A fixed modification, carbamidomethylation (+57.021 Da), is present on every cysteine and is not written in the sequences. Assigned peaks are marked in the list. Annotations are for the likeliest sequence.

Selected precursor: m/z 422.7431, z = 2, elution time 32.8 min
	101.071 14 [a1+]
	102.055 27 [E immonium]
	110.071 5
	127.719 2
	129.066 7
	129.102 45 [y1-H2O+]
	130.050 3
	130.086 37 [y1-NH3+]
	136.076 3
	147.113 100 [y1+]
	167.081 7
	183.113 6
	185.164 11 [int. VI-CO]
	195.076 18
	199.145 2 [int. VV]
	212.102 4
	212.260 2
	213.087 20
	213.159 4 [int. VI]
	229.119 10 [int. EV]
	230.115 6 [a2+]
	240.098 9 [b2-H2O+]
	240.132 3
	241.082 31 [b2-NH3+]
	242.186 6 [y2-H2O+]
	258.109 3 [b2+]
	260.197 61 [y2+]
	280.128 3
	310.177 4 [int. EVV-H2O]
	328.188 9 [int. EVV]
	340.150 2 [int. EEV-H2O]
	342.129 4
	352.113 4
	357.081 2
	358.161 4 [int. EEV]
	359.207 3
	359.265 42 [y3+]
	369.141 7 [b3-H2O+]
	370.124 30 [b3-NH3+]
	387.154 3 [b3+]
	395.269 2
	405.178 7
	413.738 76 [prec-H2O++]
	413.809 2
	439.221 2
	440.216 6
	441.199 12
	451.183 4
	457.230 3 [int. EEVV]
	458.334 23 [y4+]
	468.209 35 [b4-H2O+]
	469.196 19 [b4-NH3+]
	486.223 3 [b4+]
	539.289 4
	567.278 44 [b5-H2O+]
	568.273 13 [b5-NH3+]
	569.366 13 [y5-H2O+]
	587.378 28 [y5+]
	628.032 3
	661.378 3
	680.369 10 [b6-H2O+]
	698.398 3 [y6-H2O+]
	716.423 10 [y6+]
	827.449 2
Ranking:
- QEEVVIK | 99%
Modified residues: none
Formula: C37H65N9O13
Calculated mass: 843.4702 Da
Explained intensity: 84%
Bonds covered: 6 of 6
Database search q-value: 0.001
Organism: Ramazzottius varieornatus

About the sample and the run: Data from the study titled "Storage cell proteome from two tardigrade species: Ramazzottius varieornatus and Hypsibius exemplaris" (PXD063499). The study covers Ramazzottius varieornatus and Hypsibius exemplaris. Sample conditions: material: storage cells; treatment: starved 48 h. The proteins underwent trypsin digestion. Instrument: Orbitrap Exploris 480; fragmentation: HCD.